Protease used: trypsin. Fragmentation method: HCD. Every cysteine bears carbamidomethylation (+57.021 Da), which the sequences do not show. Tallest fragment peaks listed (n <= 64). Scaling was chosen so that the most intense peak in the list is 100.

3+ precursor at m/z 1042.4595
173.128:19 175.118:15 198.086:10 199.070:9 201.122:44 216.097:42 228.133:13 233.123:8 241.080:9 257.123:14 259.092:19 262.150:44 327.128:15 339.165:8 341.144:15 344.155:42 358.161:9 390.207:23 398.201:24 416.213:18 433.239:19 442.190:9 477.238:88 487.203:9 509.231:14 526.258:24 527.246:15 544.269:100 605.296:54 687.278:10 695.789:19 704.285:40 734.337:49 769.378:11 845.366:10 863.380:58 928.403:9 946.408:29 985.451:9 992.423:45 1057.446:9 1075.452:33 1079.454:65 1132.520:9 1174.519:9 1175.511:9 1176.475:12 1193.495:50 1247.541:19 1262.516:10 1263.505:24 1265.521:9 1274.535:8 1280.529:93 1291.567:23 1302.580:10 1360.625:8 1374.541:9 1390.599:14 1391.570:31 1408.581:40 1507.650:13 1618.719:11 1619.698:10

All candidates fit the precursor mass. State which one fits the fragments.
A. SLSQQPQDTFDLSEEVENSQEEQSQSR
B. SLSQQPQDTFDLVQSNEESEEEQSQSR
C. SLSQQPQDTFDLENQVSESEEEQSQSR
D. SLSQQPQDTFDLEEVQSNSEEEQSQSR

D (SLSQQPQDTFDLEEVQSNSEEEQSQSR). The b and y ions that match come to 16 for A, 18 for B, 18 for C and 22 for D.

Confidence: 99%
Assignments: y(1)+ (175.118) | y(2)+ (262.150) | y(3)+ (390.207) | y(4)+ (477.238) | y(5)+ (605.296) | y(6)+ (734.337) | y(7)+ (863.380) | y(8)+ (992.423) | y(9)+ (1079.454) | y(10)+ (1193.495) | y(11)+ (1280.529) | y(12)+ (1408.581) | y(13)+ (1507.650) | b(2)+ (201.122) | b(4)+ (416.213) | b(5)+ (544.269) | b(7)+ (769.378) | b(9)+ (985.451) | b(10)+ (1132.520) | b(11)+ (1247.541) | b(12)+ (1360.625) | b(14)+ (1618.719) | y(7)-H2O+ (845.366) | y(10)-NH3+ (1176.475) | y(11)-H2O+ (1262.516) | y(11)-NH3+ (1263.505) | y(12)-NH3+ (1391.570) | y(12)-H2O++ (695.789) | b(4)-H2O+ (398.201) | b(5)-H2O+ (526.258) | b(5)-NH3+ (527.246) | a(2)+ (173.128) | internal-SQ-H2O (198.086) | internal-SQ (216.097) | internal-VQ (228.133) | internal-EE-H2O (241.080) | internal-QQ (257.123) | internal-EE (259.092) | internal-PQD (341.144) | internal-SQQ (344.155) | internal-DLE (358.161) | internal-PQDT (442.190) | internal-DLEE (487.203) | internal-PQDTFD (704.285)